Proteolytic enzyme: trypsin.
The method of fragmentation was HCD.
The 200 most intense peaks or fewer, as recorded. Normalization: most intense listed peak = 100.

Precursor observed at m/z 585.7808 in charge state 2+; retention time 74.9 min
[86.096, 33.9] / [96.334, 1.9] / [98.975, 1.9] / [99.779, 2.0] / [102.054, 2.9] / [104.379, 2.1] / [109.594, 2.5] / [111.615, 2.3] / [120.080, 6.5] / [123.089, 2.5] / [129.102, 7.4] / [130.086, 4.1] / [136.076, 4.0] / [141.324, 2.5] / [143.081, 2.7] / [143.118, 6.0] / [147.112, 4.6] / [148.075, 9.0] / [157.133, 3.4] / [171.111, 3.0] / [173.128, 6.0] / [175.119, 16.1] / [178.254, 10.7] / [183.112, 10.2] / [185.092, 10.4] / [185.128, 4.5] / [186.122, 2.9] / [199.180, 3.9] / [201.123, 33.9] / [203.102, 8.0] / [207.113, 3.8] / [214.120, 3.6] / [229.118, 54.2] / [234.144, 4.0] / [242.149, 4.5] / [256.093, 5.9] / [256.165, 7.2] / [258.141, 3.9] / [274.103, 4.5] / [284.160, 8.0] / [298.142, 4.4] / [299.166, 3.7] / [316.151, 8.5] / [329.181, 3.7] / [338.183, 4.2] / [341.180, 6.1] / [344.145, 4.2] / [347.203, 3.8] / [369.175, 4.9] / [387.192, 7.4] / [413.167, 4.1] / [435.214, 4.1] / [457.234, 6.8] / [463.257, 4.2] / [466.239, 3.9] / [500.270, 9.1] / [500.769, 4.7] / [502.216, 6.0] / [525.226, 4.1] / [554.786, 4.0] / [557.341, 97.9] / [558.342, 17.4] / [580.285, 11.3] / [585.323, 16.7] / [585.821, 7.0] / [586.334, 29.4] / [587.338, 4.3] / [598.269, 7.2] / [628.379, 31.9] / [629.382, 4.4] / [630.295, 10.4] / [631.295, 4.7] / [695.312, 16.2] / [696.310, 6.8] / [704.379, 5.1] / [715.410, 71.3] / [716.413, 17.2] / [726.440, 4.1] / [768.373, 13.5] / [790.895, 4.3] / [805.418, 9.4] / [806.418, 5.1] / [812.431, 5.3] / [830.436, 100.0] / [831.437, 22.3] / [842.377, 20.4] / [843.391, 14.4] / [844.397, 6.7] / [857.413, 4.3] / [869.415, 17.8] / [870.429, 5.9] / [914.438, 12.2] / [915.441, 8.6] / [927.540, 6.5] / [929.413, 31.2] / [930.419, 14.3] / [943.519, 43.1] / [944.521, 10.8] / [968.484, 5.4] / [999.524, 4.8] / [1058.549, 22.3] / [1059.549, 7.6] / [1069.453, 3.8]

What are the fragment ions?
175.119 [y1], 466.239 [y3], 580.285 [y4], 695.312 [y5], 842.377 [y6], 929.413 [y7], 242.149 [b3], 329.181 [b4], 86.096 [imm. L/I], 120.080 [imm. F], 136.076 [imm. Y], 696.310 [y5 iso1], 930.419 [y7 iso1]

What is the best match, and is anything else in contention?
AGLSFDNYQR - 99%
Probably co-isolated: LDIDSAPITAR/2 at m/z 586.32, with 229.118 [b2], 347.203 [y3], 557.341 [y5], 628.379 [y6], 715.410 [y7], 830.436 [y8], 943.519 [y9], 1058.549 [y10]